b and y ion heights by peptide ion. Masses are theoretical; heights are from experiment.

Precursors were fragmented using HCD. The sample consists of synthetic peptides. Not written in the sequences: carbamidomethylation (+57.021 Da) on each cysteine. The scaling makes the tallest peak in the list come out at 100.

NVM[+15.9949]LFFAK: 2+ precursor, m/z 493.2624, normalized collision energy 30
moz 147.113 intensity 24 annotation y1;
moz 214.119 intensity 28 annotation b2;
moz 218.150 intensity 20 annotation y2;
moz 361.154 intensity 16 annotation b3;
moz 365.218 intensity 32 annotation y3;
moz 436.241 intensity 16 annotation y7++;
moz 474.238 intensity 2 annotation b4;
moz 512.287 intensity 32 annotation y4;
moz 625.371 intensity 55 annotation y5;
moz 772.406 intensity 100 annotation y6;
moz 839.412 intensity 28 annotation b7;
moz 871.475 intensity 6 annotation y7

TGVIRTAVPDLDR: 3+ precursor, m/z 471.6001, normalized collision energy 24
moz 159.076 intensity 8 annotation b2;
moz 175.119 intensity 5 annotation y1;
moz 202.119 intensity 1 annotation y3++;
moz 258.145 intensity 4 annotation b3;
moz 264.169 intensity 1 annotation b5++;
moz 290.146 intensity 1 annotation y2;
moz 308.158 intensity 93 annotation y5++;
moz 314.692 intensity 2 annotation b6++;
moz 350.211 intensity 16 annotation b7++;
moz 357.693 intensity 2 annotation y6++;
moz 371.229 intensity 1 annotation b4;
moz 399.745 intensity 6 annotation b8++;
moz 403.230 intensity 13 annotation y3;
moz 448.272 intensity 1 annotation b9++;
moz 518.257 intensity 14 annotation y4;
moz 521.786 intensity 4 annotation y9++;
moz 527.330 intensity 3 annotation b5;
moz 578.328 intensity 32 annotation y10++;
moz 615.310 intensity 100 annotation y5;
moz 627.862 intensity 25 annotation y11++;
moz 656.373 intensity 25 annotation y12++;
moz 699.415 intensity 41 annotation b7;
moz 714.378 intensity 3 annotation y6;
moz 785.415 intensity 1 annotation y7;
moz 798.483 intensity 39 annotation b8;
moz 886.463 intensity 1 annotation y8;
moz 1010.563 intensity 1 annotation b10

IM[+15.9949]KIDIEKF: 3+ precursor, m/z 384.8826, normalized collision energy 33
moz 166.086 intensity 61 annotation y1;
moz 195.114 intensity 17 annotation b3++;
moz 261.127 intensity 21 annotation b2;
moz 268.658 intensity 2 annotation y4++;
moz 294.181 intensity 100 annotation y2;
moz 309.170 intensity 5 annotation b5++;
moz 389.222 intensity 40 annotation b3;
moz 423.224 intensity 42 annotation y3;
moz 446.761 intensity 19 annotation y7++;
moz 502.306 intensity 6 annotation b4;
moz 520.278 intensity 13 annotation y8++;
moz 536.308 intensity 20 annotation y4;
moz 617.333 intensity 32 annotation b5;
moz 651.335 intensity 27 annotation y5;
moz 764.419 intensity 25 annotation y6;
moz 892.514 intensity 5 annotation y7

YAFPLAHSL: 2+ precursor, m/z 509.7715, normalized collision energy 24
moz 132.102 intensity 15 annotation y1;
moz 219.134 intensity 10 annotation y2;
moz 235.108 intensity 60 annotation b2;
moz 319.187 intensity 15 annotation y6++;
moz 356.193 intensity 3 annotation y3;
moz 382.176 intensity 21 annotation b3;
moz 392.721 intensity 47 annotation y7++;
moz 540.314 intensity 4 annotation y5;
moz 637.367 intensity 100 annotation y6;
moz 784.435 intensity 48 annotation y7;
moz 855.472 intensity 11 annotation y8

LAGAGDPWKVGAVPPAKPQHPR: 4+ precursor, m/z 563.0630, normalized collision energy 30
moz 175.119 intensity 8 annotation y1;
moz 185.128 intensity 26 annotation b2;
moz 242.150 intensity 11 annotation b3;
moz 272.172 intensity 4 annotation y2;
moz 313.187 intensity 2 annotation b4;
moz 317.675 intensity 4 annotation y5++;
moz 343.198 intensity 4 annotation y9+++;
moz 465.767 intensity 11 annotation y8++;
moz 485.235 intensity 2 annotation b6;
moz 514.293 intensity 100 annotation y9++;
moz 589.006 intensity 18 annotation y16+++;
moz 627.857 intensity 8 annotation y12++;
moz 634.342 intensity 22 annotation y5;
moz 646.355 intensity 11 annotation y18+++;
moz 670.034 intensity 5 annotation y19+++;
moz 677.391 intensity 11 annotation y13++;
moz 689.041 intensity 71 annotation y20+++;
moz 712.720 intensity 30 annotation y21+++;
moz 930.527 intensity 11 annotation y8;
moz 1027.580 intensity 11 annotation y9

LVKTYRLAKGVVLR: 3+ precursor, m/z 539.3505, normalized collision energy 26
moz 175.119 intensity 6 annotation y1;
moz 213.160 intensity 10 annotation b2;
moz 336.232 intensity 2 annotation y6++;
moz 387.271 intensity 1 annotation y3;
moz 442.302 intensity 2 annotation b4;
moz 473.298 intensity 4 annotation b8++;
moz 506.343 intensity 1 annotation y9++;
moz 537.345 intensity 9 annotation b9++;
moz 543.361 intensity 10 annotation y5;
moz 565.856 intensity 2 annotation b10++;
moz 587.875 intensity 10 annotation y10++;
moz 615.390 intensity 2 annotation b11++;
moz 638.398 intensity 44 annotation y11++;
moz 671.456 intensity 2 annotation y6;
moz 702.446 intensity 100 annotation y12++;
moz 751.980 intensity 12 annotation y13++;
moz 945.588 intensity 2 annotation b8

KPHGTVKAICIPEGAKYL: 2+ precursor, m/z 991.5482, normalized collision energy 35
moz 226.155 intensity 72 annotation b2;
moz 295.165 intensity 23 annotation y2;
moz 363.214 intensity 37 annotation b3;
moz 420.235 intensity 41 annotation b4;
moz 423.260 intensity 68 annotation y3;
moz 494.297 intensity 7 annotation y4;
moz 521.283 intensity 15 annotation b5;
moz 546.803 intensity 25 annotation b10++;
moz 551.319 intensity 23 annotation y5;
moz 603.345 intensity 15 annotation b11++;
moz 620.352 intensity 47 annotation b6;
moz 680.361 intensity 8 annotation y6;
moz 748.446 intensity 19 annotation b7;
moz 777.414 intensity 100 annotation y7;
moz 780.422 intensity 17 annotation b15++;
moz 819.484 intensity 22 annotation b8;
moz 844.469 intensity 24 annotation b16++;
moz 878.974 intensity 21 annotation y16++;
moz 890.498 intensity 17 annotation y8;
moz 926.001 intensity 15 annotation b17++;
moz 927.501 intensity 22 annotation y17++;
moz 932.568 intensity 33 annotation b9;
moz 1050.529 intensity 9 annotation y9;
moz 1092.598 intensity 21 annotation b10;
moz 1205.682 intensity 50 annotation b11

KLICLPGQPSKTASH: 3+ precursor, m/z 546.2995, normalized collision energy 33
moz 156.077 intensity 100 annotation y1;
moz 242.186 intensity 13 annotation b2;
moz 243.109 intensity 22 annotation y2;
moz 258.154 intensity 2 annotation b4++;
moz 314.146 intensity 11 annotation y3;
moz 315.664 intensity 2 annotation y6++;
moz 355.270 intensity 18 annotation b3;
moz 363.223 intensity 3 annotation b6++;
moz 364.190 intensity 59 annotation y7++;
moz 391.733 intensity 3 annotation b7++;
moz 415.194 intensity 25 annotation y4;
moz 428.220 intensity 2 annotation y8++;
moz 456.730 intensity 2 annotation y9++;
moz 505.257 intensity 48 annotation y10++;
moz 515.301 intensity 22 annotation b4;
moz 543.289 intensity 14 annotation y5;
moz 561.799 intensity 10 annotation y11++;
moz 628.385 intensity 63 annotation b5;
moz 630.321 intensity 21 annotation y6;
moz 641.814 intensity 9 annotation y12++;
moz 698.356 intensity 6 annotation y13++;
moz 727.373 intensity 94 annotation y7;
moz 741.411 intensity 4 annotation b14++;
moz 754.898 intensity 4 annotation y14++;
moz 782.459 intensity 19 annotation b7;
moz 855.432 intensity 4 annotation y8;
moz 910.518 intensity 14 annotation b8;
moz 912.453 intensity 8 annotation y9;
moz 1009.506 intensity 32 annotation y10;
moz 1122.590 intensity 2 annotation y11

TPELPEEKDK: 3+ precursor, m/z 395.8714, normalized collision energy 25
moz 147.113 intensity 16 annotation y1;
moz 199.108 intensity 25 annotation b2;
moz 260.142 intensity 25 annotation y4++;
moz 262.140 intensity 7 annotation y2;
moz 328.150 intensity 10 annotation b3;
moz 373.190 intensity 41 annotation y6++;
moz 429.732 intensity 16 annotation y7++;
moz 441.234 intensity 16 annotation b4;
moz 494.253 intensity 33 annotation y8++;
moz 519.277 intensity 21 annotation y4;
moz 542.780 intensity 100 annotation y9++;
moz 648.320 intensity 9 annotation y5;
moz 667.330 intensity 6 annotation b6;
moz 745.373 intensity 55 annotation y6;
moz 858.457 intensity 10 annotation y7

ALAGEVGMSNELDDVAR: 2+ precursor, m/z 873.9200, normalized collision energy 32
moz 175.119 intensity 10 annotation y1;
moz 185.128 intensity 16 annotation b2;
moz 345.224 intensity 14 annotation y3;
moz 442.230 intensity 12 annotation b5;
moz 460.251 intensity 14 annotation y4;
moz 688.362 intensity 13 annotation y6;
moz 931.448 intensity 12 annotation y8;
moz 1018.480 intensity 49 annotation y9;
moz 1149.521 intensity 22 annotation y10;
moz 1206.542 intensity 100 annotation y11;
moz 1305.610 intensity 34 annotation y12;
moz 1562.712 intensity 13 annotation y15

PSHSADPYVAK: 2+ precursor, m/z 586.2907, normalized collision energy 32
moz 147.113 intensity 79 annotation y1;
moz 185.092 intensity 33 annotation b2;
moz 218.150 intensity 65 annotation y2;
moz 428.185 intensity 41 annotation b8++;
moz 494.248 intensity 92 annotation y9++;
moz 537.764 intensity 66 annotation y10++;
moz 577.334 intensity 100 annotation y5;
moz 595.247 intensity 59 annotation b6;
moz 850.430 intensity 82 annotation y8;
moz 855.363 intensity 53 annotation b8

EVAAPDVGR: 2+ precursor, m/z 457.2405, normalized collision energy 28
moz 175.119 intensity 4 annotation y1;
moz 229.118 intensity 13 annotation b2;
moz 232.140 intensity 3 annotation y2;
moz 272.148 intensity 38 annotation y5++;
moz 300.155 intensity 9 annotation b3;
moz 307.666 intensity 6 annotation y6++;
moz 331.209 intensity 24 annotation y3;
moz 371.193 intensity 3 annotation b4;
moz 446.236 intensity 5 annotation y4;
moz 543.289 intensity 100 annotation y5;
moz 614.326 intensity 16 annotation y6;
moz 685.363 intensity 60 annotation y7;
moz 784.431 intensity 1 annotation y8

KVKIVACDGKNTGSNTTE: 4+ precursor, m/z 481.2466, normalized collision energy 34
moz 148.060 intensity 100 annotation y1;
moz 228.171 intensity 10 annotation b2;
moz 249.108 intensity 15 annotation y2;
moz 284.713 intensity 3 annotation b5++;
moz 356.266 intensity 5 annotation b3;
moz 400.247 intensity 2 annotation b7++;
moz 405.229 intensity 2 annotation b11+++;
moz 457.760 intensity 5 annotation b8++;
moz 469.350 intensity 5 annotation b4;
moz 486.271 intensity 5 annotation b9++;
moz 486.929 intensity 5 annotation b14+++;
moz 524.944 intensity 5 annotation b15+++;
moz 550.318 intensity 3 annotation b10++;
moz 558.626 intensity 3 annotation b16+++;
moz 568.418 intensity 12 annotation b5;
moz 592.309 intensity 13 annotation b17+++;
moz 607.340 intensity 4 annotation b11++;
moz 639.455 intensity 7 annotation b6;
moz 686.374 intensity 6 annotation b13++;
moz 729.890 intensity 14 annotation b14++;
moz 786.912 intensity 8 annotation b15++;
moz 914.513 intensity 3 annotation b8